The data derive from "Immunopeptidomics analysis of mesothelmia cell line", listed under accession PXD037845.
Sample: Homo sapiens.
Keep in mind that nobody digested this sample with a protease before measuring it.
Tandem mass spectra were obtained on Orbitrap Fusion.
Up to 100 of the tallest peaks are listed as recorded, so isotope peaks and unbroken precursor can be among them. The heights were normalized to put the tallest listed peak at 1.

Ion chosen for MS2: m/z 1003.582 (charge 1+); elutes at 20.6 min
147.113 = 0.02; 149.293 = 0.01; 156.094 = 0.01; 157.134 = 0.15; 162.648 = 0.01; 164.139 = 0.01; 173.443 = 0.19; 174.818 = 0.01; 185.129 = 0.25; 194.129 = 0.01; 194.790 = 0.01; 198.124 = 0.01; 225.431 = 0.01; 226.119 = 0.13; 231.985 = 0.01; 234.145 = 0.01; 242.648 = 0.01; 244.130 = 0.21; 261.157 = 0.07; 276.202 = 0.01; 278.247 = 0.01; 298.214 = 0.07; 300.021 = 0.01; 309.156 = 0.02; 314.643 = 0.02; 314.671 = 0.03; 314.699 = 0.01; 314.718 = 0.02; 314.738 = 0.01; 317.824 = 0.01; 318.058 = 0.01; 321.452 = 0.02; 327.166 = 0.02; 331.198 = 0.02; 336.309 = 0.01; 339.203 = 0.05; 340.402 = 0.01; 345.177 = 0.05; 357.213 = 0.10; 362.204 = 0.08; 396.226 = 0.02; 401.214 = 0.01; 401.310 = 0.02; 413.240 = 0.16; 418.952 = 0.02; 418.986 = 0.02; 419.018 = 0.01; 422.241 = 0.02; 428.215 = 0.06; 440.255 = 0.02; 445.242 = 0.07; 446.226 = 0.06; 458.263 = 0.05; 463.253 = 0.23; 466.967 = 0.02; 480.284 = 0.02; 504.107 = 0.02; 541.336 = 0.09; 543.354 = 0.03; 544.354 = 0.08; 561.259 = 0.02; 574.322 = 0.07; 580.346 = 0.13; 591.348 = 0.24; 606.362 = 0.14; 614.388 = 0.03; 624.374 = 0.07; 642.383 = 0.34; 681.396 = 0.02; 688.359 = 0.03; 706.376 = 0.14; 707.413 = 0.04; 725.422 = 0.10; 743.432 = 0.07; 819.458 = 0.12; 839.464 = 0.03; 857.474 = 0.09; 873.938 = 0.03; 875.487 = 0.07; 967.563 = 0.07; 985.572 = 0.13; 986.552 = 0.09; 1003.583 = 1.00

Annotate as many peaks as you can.
147.11 (y1), 261.16 (y2), 362.20 (y3), 463.25 (y4), 591.35 (y5), 706.38 (y6), 819.46 (y7), 185.13 (b2), 298.21 (b3), 413.24 (b4), 541.34 (b5), 642.38 (b6), 743.43 (b7), 857.47 (b8), 445.24 (y4-18), 446.23 (y4-17), 574.32 (y5-17), 688.36 (y6-18), 624.37 (b6-18), 725.42 (b7-18), 839.46 (b8-18), 157.13 (a2), 614.39 (a6), 985.57 (parent-18), 986.55 (parent-17), 1003.58 (parent), 244.13 (DK internal), 327.17 (DKT-18 internal), 331.20 (KTT internal), 345.18 (DKT internal), 357.21 (LDK internal), 458.26 (LDKT internal)

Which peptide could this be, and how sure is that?
1. AILDKTTNK, confident

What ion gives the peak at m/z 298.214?
That's b3 at m/z 298.214, in other words the first 3 residues (AIL), charge 1+.